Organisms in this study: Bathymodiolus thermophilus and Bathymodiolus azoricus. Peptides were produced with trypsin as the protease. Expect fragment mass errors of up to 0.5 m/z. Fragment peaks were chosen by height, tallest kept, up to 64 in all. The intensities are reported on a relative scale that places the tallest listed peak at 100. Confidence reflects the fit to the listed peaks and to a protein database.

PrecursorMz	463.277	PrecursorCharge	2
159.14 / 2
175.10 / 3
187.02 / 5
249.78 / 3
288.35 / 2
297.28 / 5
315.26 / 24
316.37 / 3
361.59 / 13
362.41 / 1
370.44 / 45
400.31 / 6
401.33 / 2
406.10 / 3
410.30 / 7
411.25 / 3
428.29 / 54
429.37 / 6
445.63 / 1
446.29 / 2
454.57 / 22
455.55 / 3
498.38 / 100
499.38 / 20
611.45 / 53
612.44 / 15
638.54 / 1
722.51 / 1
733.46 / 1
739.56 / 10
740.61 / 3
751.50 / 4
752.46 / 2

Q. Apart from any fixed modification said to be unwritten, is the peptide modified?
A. None to report.

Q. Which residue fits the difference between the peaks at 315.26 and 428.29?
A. The two peaks differ by 113.03; this matches leucine or isoleucine (L/I), residue mass 113.08.

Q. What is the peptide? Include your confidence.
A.
#1 DAQLPIIR, probability 0.99

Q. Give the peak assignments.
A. y1 at 175.10; y3 at 401.33; y4 at 498.38; y4++ at 249.78; y5 at 611.45; y6 at 739.56; y6++ at 370.44; b2 at 187.02; b3 at 315.26; b4 at 428.29; b7 at 751.50; b4-H2O at 410.30; b7-H2O at 733.46; a2 at 159.14; a4 at 400.31; parent-H2O++ at 454.57; b4 isotope at 429.37; y4 isotope at 499.38; y5 isotope at 612.44; y6 isotope at 740.61; b7 isotope at 752.46

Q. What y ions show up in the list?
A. y1, y3, y4, y5 and y6.

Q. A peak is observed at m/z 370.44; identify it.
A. The peak at m/z 370.44 belongs to y6++, i.e. the last 6 residues (QLPIIR), charge 2+.

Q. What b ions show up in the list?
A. b2, b3, b4 and b7.